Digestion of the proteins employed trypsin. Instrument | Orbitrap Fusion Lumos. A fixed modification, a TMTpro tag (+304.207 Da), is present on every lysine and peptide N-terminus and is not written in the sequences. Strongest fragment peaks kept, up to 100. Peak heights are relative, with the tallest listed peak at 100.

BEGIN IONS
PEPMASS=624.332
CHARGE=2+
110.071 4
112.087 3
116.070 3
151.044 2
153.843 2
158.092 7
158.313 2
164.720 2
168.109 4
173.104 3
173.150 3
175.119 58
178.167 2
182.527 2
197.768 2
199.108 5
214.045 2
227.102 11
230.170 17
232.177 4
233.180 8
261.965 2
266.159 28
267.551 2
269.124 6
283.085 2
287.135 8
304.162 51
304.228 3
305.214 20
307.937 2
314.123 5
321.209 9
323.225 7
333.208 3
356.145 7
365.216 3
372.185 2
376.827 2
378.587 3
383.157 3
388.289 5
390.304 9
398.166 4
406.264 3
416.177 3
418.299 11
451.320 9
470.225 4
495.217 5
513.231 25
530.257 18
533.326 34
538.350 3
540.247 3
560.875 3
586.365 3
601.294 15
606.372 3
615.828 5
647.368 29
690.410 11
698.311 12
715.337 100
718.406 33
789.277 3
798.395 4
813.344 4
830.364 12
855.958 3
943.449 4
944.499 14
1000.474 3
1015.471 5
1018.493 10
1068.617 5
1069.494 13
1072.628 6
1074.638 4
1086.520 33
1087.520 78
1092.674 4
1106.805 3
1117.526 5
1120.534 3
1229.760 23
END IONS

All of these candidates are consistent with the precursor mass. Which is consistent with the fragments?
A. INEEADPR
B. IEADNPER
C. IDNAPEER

C fits best.

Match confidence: confident, 99%
Assigned peaks:
ion	m/z
y_1 +R	175.12
y_2 +E	304.16
y_4 +PE	530.26
y_5 +A	601.29
y_6 +N	715.34
y_7 +D	830.36
b_1 +I	418.30
b_2 +D	533.33
b_3 +N	647.37
b_4 +A	718.41
b_6 +PE	944.50
y_1-NH3	158.09
y_2-NH3	287.14
y_3-NH3	416.18
y_4-NH3	513.23
y_6-NH3	698.31
y_7-NH3	813.34
a_1	390.30
a_4	690.41
int PE-CO	199.11
int PE	227.10
int PEE	356.15
int DNAP	398.17
imm(R-NH3)	112.09
whole tag	305.21